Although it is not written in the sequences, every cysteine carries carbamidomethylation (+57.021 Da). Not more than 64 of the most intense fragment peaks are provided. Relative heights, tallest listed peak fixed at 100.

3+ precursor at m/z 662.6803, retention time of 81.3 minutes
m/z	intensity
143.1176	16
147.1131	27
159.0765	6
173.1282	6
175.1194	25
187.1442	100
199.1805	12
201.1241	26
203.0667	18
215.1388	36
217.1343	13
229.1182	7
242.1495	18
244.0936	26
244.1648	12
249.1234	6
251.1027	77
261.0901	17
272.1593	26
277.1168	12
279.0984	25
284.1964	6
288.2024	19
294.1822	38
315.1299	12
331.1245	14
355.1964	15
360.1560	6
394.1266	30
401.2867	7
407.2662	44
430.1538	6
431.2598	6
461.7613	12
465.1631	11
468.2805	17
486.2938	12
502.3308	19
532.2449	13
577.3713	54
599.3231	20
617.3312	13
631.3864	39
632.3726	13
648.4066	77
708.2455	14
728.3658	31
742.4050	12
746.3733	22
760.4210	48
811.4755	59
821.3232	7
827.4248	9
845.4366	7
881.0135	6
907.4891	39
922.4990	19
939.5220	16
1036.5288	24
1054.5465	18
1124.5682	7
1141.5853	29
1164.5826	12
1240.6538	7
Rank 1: TLTGLMEVSDQYAGILFK
Confidence: very strong
Next best: none in contention
Theoretical neutral mass: 1985.0180 Da | Explained intensity: 66% | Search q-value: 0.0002 | From protein: Vitellogenin (PSYICH_LOCUS4159, A0A9P0GA57) | Protein's organism: Psylliodes chrysocephalus
Fragment ions:
y(1) 147.1131
internal TG 159.0765
a(2) 187.1442
internal EV-CO 201.1241
internal SD 203.0667
b(2) 215.1388
internal EV 229.1182
internal AGI 242.1495
internal DQ 244.0936
internal ME 261.0901
internal LTG 272.1593
internal GIL 284.1964
y(2) 294.1822
internal SDQ 331.1245
b(4)-H2O 355.1964
internal MEV 360.1560
y(3) 407.2662
y(8)-NH3^2 461.7613
b(5)-H2O 468.2805
b(5) 486.2938
y(5) 577.3713
b(6)-H2O 599.3231
b(6) 617.3312
y(6)-NH3 631.3864
y(6) 648.4066
b(7)-H2O 728.3658
b(7) 746.3733
y(7) 811.4755
b(8)-H2O 827.4248
b(8) 845.4366
y(8)-NH3 922.4990
y(8) 939.5220
y(9)-H2O 1036.5288
y(9) 1054.5465
y(10)-NH3 1124.5682
y(10) 1141.5853
y(11) 1240.6538

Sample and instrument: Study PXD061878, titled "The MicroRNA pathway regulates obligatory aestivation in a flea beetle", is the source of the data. The biological source of the sample is Psylliodes chrysocephalus. Recorded for this sample: material: whole body, adult females (pool of 4). The digest was prepared with trypsin. Fragment spectra were generated by HCD and measured on Q Exactive.